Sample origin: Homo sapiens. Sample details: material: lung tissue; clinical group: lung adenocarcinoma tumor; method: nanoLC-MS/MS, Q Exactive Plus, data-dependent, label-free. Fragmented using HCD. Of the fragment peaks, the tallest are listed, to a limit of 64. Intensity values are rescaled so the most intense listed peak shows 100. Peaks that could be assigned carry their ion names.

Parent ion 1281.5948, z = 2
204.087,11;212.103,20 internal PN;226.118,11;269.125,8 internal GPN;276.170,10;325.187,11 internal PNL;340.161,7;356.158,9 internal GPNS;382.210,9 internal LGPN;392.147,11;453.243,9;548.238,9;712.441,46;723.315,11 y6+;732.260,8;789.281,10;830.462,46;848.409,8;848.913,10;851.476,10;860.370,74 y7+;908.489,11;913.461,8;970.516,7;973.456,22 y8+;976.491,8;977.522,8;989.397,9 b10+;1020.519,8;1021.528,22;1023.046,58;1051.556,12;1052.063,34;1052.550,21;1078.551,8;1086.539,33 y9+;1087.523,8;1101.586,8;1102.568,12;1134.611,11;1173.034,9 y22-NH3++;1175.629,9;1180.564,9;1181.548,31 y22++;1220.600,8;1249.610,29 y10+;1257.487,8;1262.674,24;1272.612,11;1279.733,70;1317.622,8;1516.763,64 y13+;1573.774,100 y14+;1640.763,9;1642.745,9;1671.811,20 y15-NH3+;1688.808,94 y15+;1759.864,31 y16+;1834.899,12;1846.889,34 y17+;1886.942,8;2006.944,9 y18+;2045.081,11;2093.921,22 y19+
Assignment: SLGPNSC(cam)SAN(deam)GPGLYLIHGPNLYC(cam) (99%)
Modifications: carbamidomethylation on C7, deamidation on N10 and carbamidomethylation on C24
Molecular formula: C111H168N30O36S2
Calculated monoisotopic mass: 2561.1679 Da
Precursor error: +2.8 ppm
Matched intensity: 50%
Cleavages seen: 13 of 23
Protein: Hemopexin (HPX, P02790)
Location: 412-435
Stretches of unproven order: S1-L2, G3-N5, P12-L14, G19-C24